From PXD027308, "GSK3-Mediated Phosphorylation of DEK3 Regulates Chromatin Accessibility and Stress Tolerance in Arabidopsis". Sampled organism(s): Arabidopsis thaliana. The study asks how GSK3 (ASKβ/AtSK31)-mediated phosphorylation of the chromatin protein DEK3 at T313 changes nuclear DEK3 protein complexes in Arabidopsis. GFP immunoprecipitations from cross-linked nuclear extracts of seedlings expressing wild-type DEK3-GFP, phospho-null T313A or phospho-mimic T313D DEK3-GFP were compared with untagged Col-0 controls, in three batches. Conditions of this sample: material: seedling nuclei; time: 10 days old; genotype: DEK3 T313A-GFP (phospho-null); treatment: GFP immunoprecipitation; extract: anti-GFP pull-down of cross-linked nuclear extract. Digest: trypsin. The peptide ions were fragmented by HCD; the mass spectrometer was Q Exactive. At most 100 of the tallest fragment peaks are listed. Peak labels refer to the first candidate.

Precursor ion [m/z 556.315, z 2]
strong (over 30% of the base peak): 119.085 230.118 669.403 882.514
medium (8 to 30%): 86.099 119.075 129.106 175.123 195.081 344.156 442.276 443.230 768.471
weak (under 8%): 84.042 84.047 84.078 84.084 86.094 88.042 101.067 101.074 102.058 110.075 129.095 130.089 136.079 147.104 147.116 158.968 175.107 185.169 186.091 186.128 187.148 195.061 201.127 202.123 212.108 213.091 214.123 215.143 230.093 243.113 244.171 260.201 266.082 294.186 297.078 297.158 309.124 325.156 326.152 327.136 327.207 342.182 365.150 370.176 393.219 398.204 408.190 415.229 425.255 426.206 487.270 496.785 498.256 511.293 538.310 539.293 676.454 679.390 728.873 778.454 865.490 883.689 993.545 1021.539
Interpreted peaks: {"442.276": "y4", "669.403": "y6", "768.471": "y7", "882.514": "y8", "344.156": "b3", "539.293": "y5-NH3", "865.490": "y8-NH3", "993.545": "y9-NH3"}
Ranked matches:
- TQNVINPGIR [high, 90%]
Monoisotopic mass: 1110.6146 Da | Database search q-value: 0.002 | Observed mass: 1110.615 Da | Order taken from the database: T1-Q2, I5-N6, P7-R10